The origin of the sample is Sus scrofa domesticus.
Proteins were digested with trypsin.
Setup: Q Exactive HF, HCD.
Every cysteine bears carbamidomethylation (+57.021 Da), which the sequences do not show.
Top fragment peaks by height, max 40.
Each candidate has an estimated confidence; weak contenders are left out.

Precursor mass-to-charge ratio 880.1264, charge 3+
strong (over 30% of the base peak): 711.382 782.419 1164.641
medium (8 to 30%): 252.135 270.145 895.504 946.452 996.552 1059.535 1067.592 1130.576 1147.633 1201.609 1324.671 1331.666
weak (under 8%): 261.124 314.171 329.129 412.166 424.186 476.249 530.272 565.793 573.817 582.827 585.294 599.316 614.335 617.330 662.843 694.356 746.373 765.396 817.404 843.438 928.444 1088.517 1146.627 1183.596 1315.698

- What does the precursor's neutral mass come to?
  Result 2637.357 Da; calc: (m/z − 1.00728) × 3.

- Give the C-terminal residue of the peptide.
  Arginine, written R.

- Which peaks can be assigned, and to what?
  {"614.34": "y4", "711.38": "y5 +P", "782.42": "y6 +A", "895.50": "y7 +L", "996.55": "y8 +T", "1067.59": "y9 +A", "1164.64": "y10 +P", "582.83": "y10^2+", "1324.67": "y11 +C", "662.84": "y11^2+", "617.33": "b6", "746.37": "b7 +E", "817.40": "b8 +A", "946.45": "b9 +E", "1059.54": "b10 +L", "1130.58": "b11 +A", "1201.61": "b12 +A", "694.36": "y5-NH3", "765.40": "y6-NH3", "1146.63": "y10-H2O", "573.82": "y10-H2O^2+", "599.32": "b6-H2O", "928.44": "b9-H2O", "1183.60": "b12-H2O", "252.14": "PAT-H2O internal", "261.12": "PY internal", "270.15": "PAT internal", "314.17": "LEA internal", "329.13": "CPA internal", "424.19": "PYY internal", "1147.63": "y10-H2O M+1"}

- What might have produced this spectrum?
  FGEGLLEAELAALCPATLAPYYLR - secure

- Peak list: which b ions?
  b6, b7, b8, b9, b10, b11 and b12.